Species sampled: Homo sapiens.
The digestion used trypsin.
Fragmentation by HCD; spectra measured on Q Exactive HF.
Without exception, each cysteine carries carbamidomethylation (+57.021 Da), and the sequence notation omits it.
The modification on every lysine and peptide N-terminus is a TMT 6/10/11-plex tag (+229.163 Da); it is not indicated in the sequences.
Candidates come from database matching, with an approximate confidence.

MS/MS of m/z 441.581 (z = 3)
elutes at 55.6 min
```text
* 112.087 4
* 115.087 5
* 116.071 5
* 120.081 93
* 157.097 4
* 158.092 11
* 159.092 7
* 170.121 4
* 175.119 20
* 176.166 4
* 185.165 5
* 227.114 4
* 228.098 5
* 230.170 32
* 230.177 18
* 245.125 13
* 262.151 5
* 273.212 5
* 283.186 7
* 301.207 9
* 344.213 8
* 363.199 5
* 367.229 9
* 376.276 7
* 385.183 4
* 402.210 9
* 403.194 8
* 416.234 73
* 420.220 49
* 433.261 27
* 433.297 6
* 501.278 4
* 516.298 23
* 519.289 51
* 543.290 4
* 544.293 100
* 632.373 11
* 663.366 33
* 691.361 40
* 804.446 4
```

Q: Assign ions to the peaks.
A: 175.12 is y1; 262.15 is y2; 363.20 is y3; 420.22 is y4; 519.29 is y5; 632.37 is y6; 301.21 is b1; 416.23 is b2; 544.29 is b3; 691.36 is b4; 804.45 is b5; 158.09 is y1-17; 245.13 is y2-17; 402.21 is y4-18; 403.19 is y4-17; 501.28 is y5-18; 273.21 is a1; 516.30 is a3; 663.37 is a4; 157.10 is int VG; 112.09 is R-17 immonium; 120.08 is F immonium; 230.17 is cleaved tag

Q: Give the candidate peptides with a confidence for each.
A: {"ADQFLVGTSR": "99%"}

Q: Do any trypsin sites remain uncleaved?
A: Zero missed sites.

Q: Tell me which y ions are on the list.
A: y1, y2, y3, y4, y5 and y6.